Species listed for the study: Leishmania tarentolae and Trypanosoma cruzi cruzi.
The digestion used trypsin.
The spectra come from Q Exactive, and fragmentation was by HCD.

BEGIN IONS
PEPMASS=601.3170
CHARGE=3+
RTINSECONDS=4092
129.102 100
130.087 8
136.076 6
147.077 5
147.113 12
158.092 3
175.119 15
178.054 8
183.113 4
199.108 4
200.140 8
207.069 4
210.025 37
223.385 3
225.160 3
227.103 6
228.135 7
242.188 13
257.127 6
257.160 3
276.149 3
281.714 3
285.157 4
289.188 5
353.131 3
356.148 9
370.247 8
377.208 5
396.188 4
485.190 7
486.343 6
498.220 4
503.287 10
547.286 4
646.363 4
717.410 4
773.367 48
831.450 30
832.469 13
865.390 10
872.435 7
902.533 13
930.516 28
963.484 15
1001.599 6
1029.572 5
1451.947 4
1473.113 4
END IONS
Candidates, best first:
  VRYVQAGGVVPEEEAAK [90%]
Mods: none
Molecular formula: C79H128N22O26
Calculated mass: 1800.9370 Da
Precursor mass error: -4.3 ppm
Explained intensity: 56%
Protein: 3-methylcrotonoyl-coA carboxylase beta subunit, putative (LtaPh_1106200, A0A640KGP9)
Protein's organism: Leishmania tarentolae
Measured neutral mass: 1800.929 Da
Peak identities:
y1-H2O 129.10
y7 773.37
b8 831.45
b9 930.52
y1 147.11
int PEE 356.15
y1-NH3 130.09
y2-H2O 200.14
y8 872.44
int PEEE 485.19
int QAG 257.13
immonium Y 136.08
b10 1029.57
y3 289.19
b5 646.36
int AGGV 285.16
b6 717.41